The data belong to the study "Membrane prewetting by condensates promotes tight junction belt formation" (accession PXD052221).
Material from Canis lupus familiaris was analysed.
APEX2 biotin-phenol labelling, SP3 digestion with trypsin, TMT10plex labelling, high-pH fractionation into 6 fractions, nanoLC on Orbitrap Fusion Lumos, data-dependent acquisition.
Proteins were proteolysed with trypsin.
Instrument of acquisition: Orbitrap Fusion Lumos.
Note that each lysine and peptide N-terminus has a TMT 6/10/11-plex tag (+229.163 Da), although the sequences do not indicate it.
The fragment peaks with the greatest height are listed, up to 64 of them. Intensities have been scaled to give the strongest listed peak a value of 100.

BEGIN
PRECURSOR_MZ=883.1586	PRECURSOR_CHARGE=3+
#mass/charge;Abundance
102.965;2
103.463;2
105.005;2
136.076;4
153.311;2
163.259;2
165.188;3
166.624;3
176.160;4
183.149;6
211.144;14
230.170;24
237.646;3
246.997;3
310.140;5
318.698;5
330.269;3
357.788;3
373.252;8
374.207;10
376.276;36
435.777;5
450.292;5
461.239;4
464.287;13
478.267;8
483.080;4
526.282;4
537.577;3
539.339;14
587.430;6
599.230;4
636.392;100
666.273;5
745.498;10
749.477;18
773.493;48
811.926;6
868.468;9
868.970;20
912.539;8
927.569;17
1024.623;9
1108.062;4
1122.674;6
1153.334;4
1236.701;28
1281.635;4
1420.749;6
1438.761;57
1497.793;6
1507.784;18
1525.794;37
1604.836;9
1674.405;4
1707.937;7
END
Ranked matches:
1. KGEPGPPDSDSPLYLPYK: 0.99
Modifications: only the fixed ones
Monoisotopic mass: 2646.4514 Da
Mass error: +1.0 ppm
Explained intensity: 83%
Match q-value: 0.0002
Organism: Canis lupus
Precursor neutral mass: 2646.454 Da
Residues whose order the peaks leave open: G2-E3, P7-D8, S9-D10
Peak identities: immonium Y at 136.076; internal PL-CO at 183.149; internal PL at 211.144; cleaved tag at 230.170; internal PPD at 310.140; y3²⁺ at 318.698; internal PLY at 374.207; y1 at 376.276; b4²⁺ at 435.777; internal SPLY at 461.239; b5²⁺ at 464.287; y2 at 539.339; b1 at 587.430; internal PPDSDS at 599.230; y3 at 636.392; a3 at 745.498; y4 at 749.477; b3 at 773.493; b12²⁺ at 811.926; b13²⁺ at 868.468; y5 at 912.539; b5 at 927.569; b6 at 1024.623; y7 at 1122.674; b8 at 1236.701; b10-H2O at 1420.749; b10 at 1438.761; a11 at 1497.793; b11-H2O at 1507.784; b11 at 1525.794; b12-H2O at 1604.836